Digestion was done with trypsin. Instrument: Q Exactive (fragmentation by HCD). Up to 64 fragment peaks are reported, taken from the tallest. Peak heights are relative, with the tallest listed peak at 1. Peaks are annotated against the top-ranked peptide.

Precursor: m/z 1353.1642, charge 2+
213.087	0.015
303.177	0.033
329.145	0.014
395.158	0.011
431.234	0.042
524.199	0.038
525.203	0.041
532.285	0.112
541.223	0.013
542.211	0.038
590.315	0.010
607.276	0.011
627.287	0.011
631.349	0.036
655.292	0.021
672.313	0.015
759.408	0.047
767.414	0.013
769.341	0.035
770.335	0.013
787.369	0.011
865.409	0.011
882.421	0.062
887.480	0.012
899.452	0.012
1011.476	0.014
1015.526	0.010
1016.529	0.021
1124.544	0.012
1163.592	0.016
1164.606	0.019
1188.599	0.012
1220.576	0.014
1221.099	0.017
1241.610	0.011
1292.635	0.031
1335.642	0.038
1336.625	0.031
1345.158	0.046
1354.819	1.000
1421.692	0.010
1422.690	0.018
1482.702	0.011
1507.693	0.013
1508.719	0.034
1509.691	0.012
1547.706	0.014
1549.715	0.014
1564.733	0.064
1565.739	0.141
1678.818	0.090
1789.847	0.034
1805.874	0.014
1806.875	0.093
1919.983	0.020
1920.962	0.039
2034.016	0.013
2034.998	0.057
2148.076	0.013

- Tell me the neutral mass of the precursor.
  Taking the proton mass 1.00728 off the m/z and then multiplying by 2 gives 2704.314 Da.

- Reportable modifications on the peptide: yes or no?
  Yes: deamidation on Q16.

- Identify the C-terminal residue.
  Arginine, i.e. R.

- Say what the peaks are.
  y13 = 1565.74; y4 = 532.29; y15 = 1806.88; y14 = 1678.82; b8-17 = 882.42; y6 = 759.41; y3 = 431.23; b5-17 = 542.21; y5 = 631.35; b7-17 = 769.34; y12 = 1508.72; y15-17 = 1789.85; y2 = 303.18; y10 = 1292.64; b6-17 = 655.29; y8 = 1016.53; y16 = 1919.98; y9 iso1 = 1164.61; y9 = 1163.59; b6 = 672.31; b3 = 329.15; y13-18 = 1547.71; y17 = 2034.02; b5-18 = 541.22; y7 = 887.48; b8 = 899.45; y11 = 1421.69

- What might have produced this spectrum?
  QAETELNIQLGSEEFQ[Deamidated]QQVTQQR (0.85); anything else (0.15)

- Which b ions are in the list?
  b3, b6 and b8.

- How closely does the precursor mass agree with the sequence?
  The calculated m/z equals 1353.1543; accordingly, the error equals +7.3 ppm.